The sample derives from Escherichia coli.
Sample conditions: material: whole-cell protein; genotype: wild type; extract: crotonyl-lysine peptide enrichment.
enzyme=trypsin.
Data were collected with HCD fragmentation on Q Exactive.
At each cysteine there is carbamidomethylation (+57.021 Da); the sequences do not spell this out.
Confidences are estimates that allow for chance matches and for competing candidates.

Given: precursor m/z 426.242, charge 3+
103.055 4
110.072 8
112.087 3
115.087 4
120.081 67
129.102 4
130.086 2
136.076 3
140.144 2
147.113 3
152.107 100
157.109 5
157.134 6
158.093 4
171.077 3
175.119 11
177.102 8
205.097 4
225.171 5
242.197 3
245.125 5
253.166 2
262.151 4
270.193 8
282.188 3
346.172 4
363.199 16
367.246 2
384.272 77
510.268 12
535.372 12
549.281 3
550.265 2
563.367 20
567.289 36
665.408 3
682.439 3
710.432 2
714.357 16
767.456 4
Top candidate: RLPK[Crotonyl]FGFTSR, probability 99%
Modifications: crotonylation on K4 | Molecular formula: C60H93N17O14 | Theoretical neutral mass: 1275.7088 Da | Intensity explained: 54% | Cleavages seen: 8 of 9 | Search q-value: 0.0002 | From protein: Large ribosomal subunit protein uL15 (rplO, P66072) | Location: 60-69 | Protein's organism: Escherichia coli | Observed mass: 1275.704 Da | Order taken from the database: R1-L2
Marked peaks: 112.087 is imm. R-NH3 | 120.081 is imm. F | 157.109 is y1-H2O+ | 158.093 is y1-NH3+ | 175.119 is y1+ | 177.102 is int FG-CO | 205.097 is int FG | 242.197 is a2+ | 245.125 is y2-NH3+ | 253.166 is b2-NH3+ | 262.151 is y2+ | 270.193 is b2+ | 282.188 is b4++ | 346.172 is y3-NH3+ | 363.199 is y3+ | 367.246 is b3+ | 510.268 is y4+ | 535.372 is a4+ | 549.281 is y5-H2O+ | 550.265 is y5-NH3+ | 563.367 is b4+ | 567.289 is y5+ | 682.439 is a5+ | 710.432 is b5+ | 714.357 is y6+ | 767.456 is b6+